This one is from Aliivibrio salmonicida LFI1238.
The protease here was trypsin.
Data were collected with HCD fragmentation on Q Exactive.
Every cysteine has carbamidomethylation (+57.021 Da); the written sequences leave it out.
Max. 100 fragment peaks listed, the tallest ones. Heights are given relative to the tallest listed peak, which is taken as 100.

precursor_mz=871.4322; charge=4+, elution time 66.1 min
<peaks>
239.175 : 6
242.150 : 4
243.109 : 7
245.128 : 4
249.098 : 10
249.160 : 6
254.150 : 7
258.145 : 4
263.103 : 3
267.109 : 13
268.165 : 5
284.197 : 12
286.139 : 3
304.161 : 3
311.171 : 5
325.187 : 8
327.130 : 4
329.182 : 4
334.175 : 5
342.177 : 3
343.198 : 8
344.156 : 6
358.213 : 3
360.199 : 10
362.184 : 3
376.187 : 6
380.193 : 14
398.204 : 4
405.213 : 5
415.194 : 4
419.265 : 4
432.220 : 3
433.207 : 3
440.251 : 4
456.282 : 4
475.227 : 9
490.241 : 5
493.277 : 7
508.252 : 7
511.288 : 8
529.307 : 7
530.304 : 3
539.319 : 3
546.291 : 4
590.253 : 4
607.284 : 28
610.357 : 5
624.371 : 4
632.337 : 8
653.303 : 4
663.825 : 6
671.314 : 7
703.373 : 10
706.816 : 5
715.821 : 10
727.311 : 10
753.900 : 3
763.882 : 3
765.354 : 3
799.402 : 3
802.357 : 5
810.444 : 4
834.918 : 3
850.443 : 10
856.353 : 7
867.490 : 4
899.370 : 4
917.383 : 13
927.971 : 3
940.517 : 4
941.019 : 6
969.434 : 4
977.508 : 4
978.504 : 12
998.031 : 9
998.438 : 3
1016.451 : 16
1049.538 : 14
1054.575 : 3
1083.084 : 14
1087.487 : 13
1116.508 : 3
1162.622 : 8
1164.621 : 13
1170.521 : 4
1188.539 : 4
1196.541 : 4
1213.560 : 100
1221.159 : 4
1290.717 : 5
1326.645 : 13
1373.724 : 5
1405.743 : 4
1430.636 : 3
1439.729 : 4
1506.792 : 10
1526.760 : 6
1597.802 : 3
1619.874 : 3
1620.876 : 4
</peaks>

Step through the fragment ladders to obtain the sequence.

For precursor m/z 871.4322 and charge 4+: neutral mass 3481.700 Da.

Reading from the C-terminal end, the y series starts at water plus a proton (19.018):
y ion 360.199: +341.181 = residues not identified by this step
y ion 475.227: +115.028 = D
y ion 590.253: +115.026 = D
y ion 727.311: +137.058 = H
y ion 856.353: +129.042 = E
y ion 969.434: +113.081 = L/I
y ion 1116.508: +147.074 = F
y ion 1213.560: +97.052 = P
y ion 1326.645: +113.085 = L/I
y ion 1439.729: +113.084 = L/I
y ion 1526.760: +87.031 = S
y ion 1597.802: +71.042 = A
Step from the final y ion to the whole peptide (MH+): 1884.90 = residues not identified by this step

Here is the b series, read from the N-terminus and starting from a proton (1.007):
b2 267.109: +266.102 = a gap consistent with E + H
b3 380.193: +113.084 = L/I
b4 508.252: +128.059 = Q
b5 671.314: +163.062 = Y
b6 802.357: +131.043 = M
b7 917.383: +115.026 = D
b8 1016.451: +99.068 = V
b9 1087.487: +71.036 = A
b10 1188.539: +101.052 = T
b12 1430.636: +242.097 = a gap consistent with N + Q

The complement of y 1597.802 lies 455.28 from b 1430.636: residues not identified by this step

So far the sequence reads [gap 266.102]LQYMDVAT[gap 242.097][gap 455.28]ASLLPFLEHDD[gap 341.181], with masses in place of the unread parts. Mass does not tell L from I, so L stands for either.

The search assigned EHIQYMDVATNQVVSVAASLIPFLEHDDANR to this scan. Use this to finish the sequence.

The gap of 266.102 is EH, calculated 266.102.
The gap of 242.097 is NQ, calculated 242.102.
The gap of 455.28 is VVSVA, calculated 455.274.
The gap of 341.181 is ANR, calculated 341.181.
The whole peptide comes to 3481.694 Da, against 3481.700 measured.

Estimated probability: 0.99
Peaks accounted for: y3 = 360.199; y4 = 475.227; y5 = 590.253; y6 = 727.311; y6^3 = 243.109; y7 = 856.353; y8 = 969.434; y9 = 1116.508; y10 = 1213.560; y10^2 = 607.284; y11 = 1326.645; y11^2 = 663.825; y12 = 1439.729; y13 = 1526.760; y13^2 = 763.882; y14 = 1597.802; y14^2 = 799.402; y15^2 = 834.918; y17^2 = 927.971; y18^2 = 977.508; b2 = 267.109; b3 = 380.193; b4 = 508.252; b5 = 671.314; b6 = 802.357; b7 = 917.383; b8 = 1016.451; b9 = 1087.487; b10 = 1188.539; b12 = 1430.636; b12^2 = 715.821; b13^2 = 765.354; y10-17 = 1196.541; b2-18 = 249.098; b3-18 = 362.184; b4-18 = 490.241; b5-18 = 653.303; b7-18 = 899.370; b8-18 = 998.438; b10-18 = 1170.521; b12-18^2 = 706.816; int IQ = 242.150; int PF = 245.128; int SVA = 258.145; int DVA = 286.139; int SVAA = 329.182; int NQV = 342.177; int AASL = 343.198; int TNQ = 344.156; int IPF = 358.213; int IQY = 405.213; int ATNQ = 415.194